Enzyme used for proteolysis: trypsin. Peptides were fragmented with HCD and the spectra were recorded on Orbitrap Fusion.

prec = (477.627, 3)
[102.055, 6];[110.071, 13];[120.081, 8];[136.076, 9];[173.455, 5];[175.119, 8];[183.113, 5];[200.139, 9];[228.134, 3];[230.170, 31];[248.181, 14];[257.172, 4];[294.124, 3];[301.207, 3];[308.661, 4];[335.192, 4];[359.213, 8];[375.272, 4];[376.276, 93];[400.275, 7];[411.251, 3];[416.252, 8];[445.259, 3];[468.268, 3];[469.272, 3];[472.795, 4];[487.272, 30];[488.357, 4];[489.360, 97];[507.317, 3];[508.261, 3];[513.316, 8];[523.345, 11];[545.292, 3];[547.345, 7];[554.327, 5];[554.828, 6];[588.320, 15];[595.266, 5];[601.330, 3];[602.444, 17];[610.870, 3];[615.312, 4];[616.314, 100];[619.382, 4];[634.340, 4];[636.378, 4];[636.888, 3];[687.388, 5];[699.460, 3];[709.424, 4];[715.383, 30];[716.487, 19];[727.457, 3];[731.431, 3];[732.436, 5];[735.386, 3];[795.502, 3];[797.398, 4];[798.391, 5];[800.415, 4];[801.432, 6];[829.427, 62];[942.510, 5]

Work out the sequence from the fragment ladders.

Precursor m/z 477.627 at 3+ works out to 1429.859 Da neutral mass.

y ladder from the C-terminus, baseline water + proton = 19.018:
y1 376.276: +357.258 = K(+229.16)
y2 489.360: +113.084 = L/I
y3 602.444: +113.084 = L/I
y4 716.487: +114.043 = N
Interval from the last y ion to the full peptide (MH+): 714.38 = an open gap

b ions in order from the N-terminus, measured from a proton (1.007):
b1 359.213: +358.206 = E with the terminal +229.16
b2 487.272: +128.059 = Q
b3 616.314: +129.042 = E
b4 715.383: +99.069 = V
b5 829.427: +114.044 = N
b6 942.510: +113.083 = L/I
MH+ - H2O - last b ion: 470.35 = a gap that fits K(+229.16) + L/I (order open)

Assigned peptide [+229.1629]-EQEVNILK[+229.1629], theoretical mass 1429.855 Da. Telling L from I takes more than these masses.

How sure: high, 99%
Fragment ions: 376.276 [y1 +K[+229.1629]], 489.360 [y2 +L], 602.444 [y3 +I], 716.487 [y4 +N], 359.213 [b1 +[+229.1629]-E], 487.272 [b2 +Q], 616.314 [b3 +E], 715.383 [b4 +V], 829.427 [b5 +N], 942.510 [b6 +I], 699.460 [y4-NH3], 588.320 [a3], 687.388 [a4], 801.432 [a5], 200.139 [NI-CO internal], 228.134 [NI internal], 102.055 [Imm-E], 230.170 [tag ion]